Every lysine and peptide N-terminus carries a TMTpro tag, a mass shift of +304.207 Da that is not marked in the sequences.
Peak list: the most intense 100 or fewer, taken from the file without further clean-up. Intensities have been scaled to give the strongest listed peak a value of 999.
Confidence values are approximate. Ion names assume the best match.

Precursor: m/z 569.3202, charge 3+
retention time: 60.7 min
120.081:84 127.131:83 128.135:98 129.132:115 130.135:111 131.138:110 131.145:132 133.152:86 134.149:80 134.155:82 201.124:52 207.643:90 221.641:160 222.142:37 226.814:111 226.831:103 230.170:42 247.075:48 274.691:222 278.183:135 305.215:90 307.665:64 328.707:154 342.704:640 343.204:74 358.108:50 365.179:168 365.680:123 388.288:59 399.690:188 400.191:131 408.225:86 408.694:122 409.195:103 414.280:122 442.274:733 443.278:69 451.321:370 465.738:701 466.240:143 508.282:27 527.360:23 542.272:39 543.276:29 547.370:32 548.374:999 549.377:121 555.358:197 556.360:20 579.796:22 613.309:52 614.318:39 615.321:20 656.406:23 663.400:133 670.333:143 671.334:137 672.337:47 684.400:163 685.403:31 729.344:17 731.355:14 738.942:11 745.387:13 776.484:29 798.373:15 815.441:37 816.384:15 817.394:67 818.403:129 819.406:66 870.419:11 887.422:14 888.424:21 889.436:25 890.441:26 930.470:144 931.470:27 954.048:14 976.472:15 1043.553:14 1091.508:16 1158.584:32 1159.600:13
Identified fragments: 451.321 y_1 +K, 548.374 y_2 +P, 274.691 y_2²⁺, 663.400 y_3 +D, 776.484 y_4 +I, 442.274 b_1 +H, 221.641 b_1²⁺, 555.358 b_2 +L, 278.183 b_2²⁺, 684.400 b_3 +E, 342.704 b_3²⁺, 815.441 b_4 +M, 408.225 b_4²⁺, 930.470 b_5 +D, 465.738 b_5²⁺, 1043.553 b_6 +I, 1158.584 b_7 +D, 579.796 b_7²⁺, 414.280 a_1, 527.360 a_2, 656.406 a_3, 247.075 internal-MD, 305.215 intact tag, 127.131 reporter ion, 128.135 reporter ion, 129.132 reporter ion, 130.135 reporter ion, 131.138 reporter ion, 131.145 reporter ion, 133.152 reporter ion, 134.149 reporter ion, 134.155 reporter ion, 222.142 b_1²⁺+i, 343.204 b_3²⁺+i, 443.278 b_1+i, 466.240 b_5²⁺+i, 549.377 y_2+i, 556.360 b_2+i, 685.403 b_3+i, 931.470 b_5+i
Sequences that fit: {"HLEMDIDPK": "secure, 99%"}
Elemental formula: C63[13C]14H126N14[15N]4O22S; Calculated monoisotopic mass: 1704.9366 Da; Precursor error: +1.3 ppm; Intensity explained: 71%; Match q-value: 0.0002; Source protein: Fe2OG dioxygenase domain-containing protein (Bd2023, Q6MLI6); Protein positions: 85-93; Taxon: Bdellovibrio bacteriovorus; Observed mass: 1704.939 Da; Order not fixed by the main ion series: none
Likely co-fragmented peptide: HGDDSAFGAYFGR (3+), giving 542.272 y_4, 613.309 y_5, 614.318 b_3, 670.333 y_6, 816.384 b_5, 887.422 b_6, 1091.508 b_8

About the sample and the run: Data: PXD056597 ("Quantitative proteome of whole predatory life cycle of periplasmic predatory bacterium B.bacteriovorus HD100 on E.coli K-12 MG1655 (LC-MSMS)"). Organism of origin: Bdellovibrio bacteriovorus HD100. Experimental condition: strain: HD100 and K-12 MG1655; material: cell pellet; genotype: wild type; medium: Ca/HEPES buffer. The protease used was trypsin. Mass spectrometer: Orbitrap Fusion Lumos.